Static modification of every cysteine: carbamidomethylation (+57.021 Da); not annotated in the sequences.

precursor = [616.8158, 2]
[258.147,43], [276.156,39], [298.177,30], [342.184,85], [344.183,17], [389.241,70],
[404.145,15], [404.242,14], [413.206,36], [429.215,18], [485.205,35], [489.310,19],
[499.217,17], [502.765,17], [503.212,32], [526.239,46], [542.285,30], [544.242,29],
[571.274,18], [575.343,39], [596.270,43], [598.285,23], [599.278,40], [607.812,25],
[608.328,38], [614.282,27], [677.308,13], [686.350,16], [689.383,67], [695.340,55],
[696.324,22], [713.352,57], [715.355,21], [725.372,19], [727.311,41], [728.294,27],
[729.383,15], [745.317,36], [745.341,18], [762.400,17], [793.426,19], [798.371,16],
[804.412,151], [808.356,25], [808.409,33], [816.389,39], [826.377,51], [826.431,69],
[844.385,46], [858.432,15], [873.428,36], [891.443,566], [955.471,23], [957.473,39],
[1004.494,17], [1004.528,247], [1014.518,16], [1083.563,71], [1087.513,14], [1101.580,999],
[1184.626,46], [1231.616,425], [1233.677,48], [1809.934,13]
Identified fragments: 1101.580 [y10], 891.443 [y8], 1004.528 [y9], 804.412 [y7], 342.184 [b3], 1083.563 [y10-H2O], 389.241 [y3], 689.383 [y6], 826.377 [b8-H2O], 844.385 [b8], 526.239 [b5-H2O], 258.147 [y2-H2O], 727.311 [b7-H2O], 575.343 [y5], 816.389 [a8], 957.473 [b9], 276.156 [y2], 745.317 [b7], 413.206 [internal PLSD], 873.428 [y8-H2O], 542.285 [y10-H2O++], 298.177 [internal PLS], 544.242 [b5], 728.294 [b7-NH3], 614.282 [internal PLSDNS], 607.812 [parent-H2O++], 429.215 [b4], 502.765 [y9++]
Peptide matches: {"MPLSDNSVIEK": 0.99}
Elemental formula: C52H89N13O19S
Calculated monoisotopic mass: 1231.6118 Da
Precursor error: +4.2 ppm
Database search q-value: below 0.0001
Observed mass: 1231.617 Da

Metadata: Origin (species): Adineta vaga. The sample: material: whole animal soluble protein extract. Digestion enzyme: trypsin. Analysis was carried out on timsTOF Pro.